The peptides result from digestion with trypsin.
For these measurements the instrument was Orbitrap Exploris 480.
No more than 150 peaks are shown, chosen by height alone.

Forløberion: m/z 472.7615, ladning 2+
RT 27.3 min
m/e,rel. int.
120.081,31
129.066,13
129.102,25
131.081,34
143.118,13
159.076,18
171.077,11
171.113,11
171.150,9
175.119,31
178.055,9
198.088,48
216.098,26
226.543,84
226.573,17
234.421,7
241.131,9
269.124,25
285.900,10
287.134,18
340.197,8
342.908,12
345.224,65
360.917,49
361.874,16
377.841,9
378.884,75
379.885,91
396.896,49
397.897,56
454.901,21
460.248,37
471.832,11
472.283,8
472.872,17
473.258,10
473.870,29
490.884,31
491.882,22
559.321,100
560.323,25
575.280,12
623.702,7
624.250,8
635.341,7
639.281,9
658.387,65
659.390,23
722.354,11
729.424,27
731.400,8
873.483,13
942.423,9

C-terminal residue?
Arginine [R].

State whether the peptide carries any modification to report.
Modifications to report: none.

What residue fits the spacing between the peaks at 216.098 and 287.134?
The separation is 71.036, consistent with alanine (A) at residue mass 71.037.

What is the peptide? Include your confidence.
AGSAVVDGLR
P(correct): 99%

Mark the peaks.
175.12 y(1), 345.22 y(3), 460.25 y(4), 559.32 y(5), 658.39 y(6), 729.42 y(7), 873.48 y(9), 129.07 b(2), 216.10 b(3), 287.13 b(4), 198.09 b(3)-H2O, 269.12 b(4)-H2O, 560.32 y(5) M+1, 659.39 y(6) M+1

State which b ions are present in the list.
b2, b3 and b4.